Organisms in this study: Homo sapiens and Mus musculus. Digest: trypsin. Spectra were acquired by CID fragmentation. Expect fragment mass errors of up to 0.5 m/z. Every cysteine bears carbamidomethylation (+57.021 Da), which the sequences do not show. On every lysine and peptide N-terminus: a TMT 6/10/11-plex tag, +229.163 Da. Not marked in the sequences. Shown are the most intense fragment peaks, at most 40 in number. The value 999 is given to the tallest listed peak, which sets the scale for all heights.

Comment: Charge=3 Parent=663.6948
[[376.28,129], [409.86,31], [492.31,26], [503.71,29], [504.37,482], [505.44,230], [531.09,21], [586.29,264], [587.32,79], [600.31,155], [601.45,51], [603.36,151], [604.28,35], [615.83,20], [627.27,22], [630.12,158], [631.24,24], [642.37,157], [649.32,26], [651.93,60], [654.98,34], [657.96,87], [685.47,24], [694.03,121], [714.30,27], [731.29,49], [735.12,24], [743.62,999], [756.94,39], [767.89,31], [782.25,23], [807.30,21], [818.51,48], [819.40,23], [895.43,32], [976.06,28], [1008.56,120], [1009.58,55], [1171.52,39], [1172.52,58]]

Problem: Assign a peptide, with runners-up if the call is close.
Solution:
#1 GFSSDTALYSQVQK (99%)

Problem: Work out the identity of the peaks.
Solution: 376.28: y1, 409.86: y5++, 504.37: y2, 586.29: b9++, 603.36: y3, 604.28: y3 isotope, 630.12: b10++, 657.96: precursor-H2O+++, 694.03: b11++, 743.62: b12++, 818.51: y5, 819.40: y5 isotope, 895.43: b7, 1008.56: b8, 1009.58: b8 isotope, 1171.52: b9

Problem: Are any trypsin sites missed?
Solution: It has none.

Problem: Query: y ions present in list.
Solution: y1, y2, y3 and y5.

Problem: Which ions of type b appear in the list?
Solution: b7, b8, b9, b10, b11 and b12.

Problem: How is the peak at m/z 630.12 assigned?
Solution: The peak at m/z 630.12 is the ion b10++, which here means the first 10 residues (GFSSDTALYS), charge 2+.